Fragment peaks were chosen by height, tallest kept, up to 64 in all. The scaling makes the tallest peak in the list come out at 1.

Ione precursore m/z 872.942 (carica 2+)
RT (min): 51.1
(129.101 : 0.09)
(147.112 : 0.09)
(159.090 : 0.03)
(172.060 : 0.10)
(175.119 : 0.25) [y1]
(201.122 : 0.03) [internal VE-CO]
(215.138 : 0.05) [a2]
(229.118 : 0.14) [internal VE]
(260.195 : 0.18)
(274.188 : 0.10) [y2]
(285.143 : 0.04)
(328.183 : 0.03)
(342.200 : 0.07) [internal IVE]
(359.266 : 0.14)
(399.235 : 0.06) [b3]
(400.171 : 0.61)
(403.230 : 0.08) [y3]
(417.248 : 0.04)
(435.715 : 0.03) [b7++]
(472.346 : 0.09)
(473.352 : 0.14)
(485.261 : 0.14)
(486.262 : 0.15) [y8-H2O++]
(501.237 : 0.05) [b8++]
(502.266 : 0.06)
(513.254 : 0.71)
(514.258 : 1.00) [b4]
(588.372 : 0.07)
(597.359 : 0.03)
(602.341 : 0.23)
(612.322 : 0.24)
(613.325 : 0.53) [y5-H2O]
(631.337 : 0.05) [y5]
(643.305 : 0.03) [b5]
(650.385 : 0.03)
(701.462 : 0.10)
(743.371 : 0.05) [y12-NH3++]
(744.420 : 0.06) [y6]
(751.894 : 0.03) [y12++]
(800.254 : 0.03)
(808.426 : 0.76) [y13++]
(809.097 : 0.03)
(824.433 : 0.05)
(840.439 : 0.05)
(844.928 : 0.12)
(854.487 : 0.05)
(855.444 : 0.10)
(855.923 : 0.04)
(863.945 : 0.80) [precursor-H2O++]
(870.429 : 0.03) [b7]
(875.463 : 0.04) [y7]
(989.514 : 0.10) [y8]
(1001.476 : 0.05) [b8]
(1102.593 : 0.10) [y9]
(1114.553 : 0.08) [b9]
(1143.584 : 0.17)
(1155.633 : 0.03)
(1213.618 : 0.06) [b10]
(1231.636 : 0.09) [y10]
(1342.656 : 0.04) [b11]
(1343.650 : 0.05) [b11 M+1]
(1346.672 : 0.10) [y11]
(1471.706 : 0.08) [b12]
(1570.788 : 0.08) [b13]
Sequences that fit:
#1 EIRDELNMIVEEVR (prob. 0.90)
Mods: none
Calculated mass: 1743.8825 Da
Precursor neutral mass: 1743.869 Da
Residues the ladder does not order: none

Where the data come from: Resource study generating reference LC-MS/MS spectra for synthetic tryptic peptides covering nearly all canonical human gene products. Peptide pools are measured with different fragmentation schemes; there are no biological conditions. Conditions of this sample: run type: standard. Method used for fragmentation: HCD. Material: synthetic peptides.